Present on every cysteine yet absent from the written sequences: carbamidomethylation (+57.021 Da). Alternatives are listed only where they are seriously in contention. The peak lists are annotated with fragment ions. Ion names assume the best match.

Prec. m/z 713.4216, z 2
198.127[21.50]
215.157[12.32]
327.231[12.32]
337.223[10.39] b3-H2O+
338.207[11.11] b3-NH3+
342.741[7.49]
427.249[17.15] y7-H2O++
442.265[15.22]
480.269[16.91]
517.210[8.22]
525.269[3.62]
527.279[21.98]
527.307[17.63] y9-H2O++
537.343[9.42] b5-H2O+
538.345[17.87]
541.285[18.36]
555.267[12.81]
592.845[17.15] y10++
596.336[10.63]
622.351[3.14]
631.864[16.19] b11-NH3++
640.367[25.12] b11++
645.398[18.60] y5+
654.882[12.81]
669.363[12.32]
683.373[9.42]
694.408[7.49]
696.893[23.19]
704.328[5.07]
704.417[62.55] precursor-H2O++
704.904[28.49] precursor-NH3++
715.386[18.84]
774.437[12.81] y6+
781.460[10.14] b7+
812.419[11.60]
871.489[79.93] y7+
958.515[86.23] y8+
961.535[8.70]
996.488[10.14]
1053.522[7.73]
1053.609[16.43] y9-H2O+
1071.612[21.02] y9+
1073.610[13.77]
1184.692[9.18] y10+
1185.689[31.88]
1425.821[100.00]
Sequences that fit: {"QIIISPEQIKEK": 0.50, "QILISPEQIKEK": 0.50}

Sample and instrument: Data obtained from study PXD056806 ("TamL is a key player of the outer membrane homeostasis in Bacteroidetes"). Origin (species): Flavobacterium johnsoniae. Experimental condition: medium: CYE medium. Digestion of the proteins employed trypsin. MS/MS acquired on timsTOF Pro.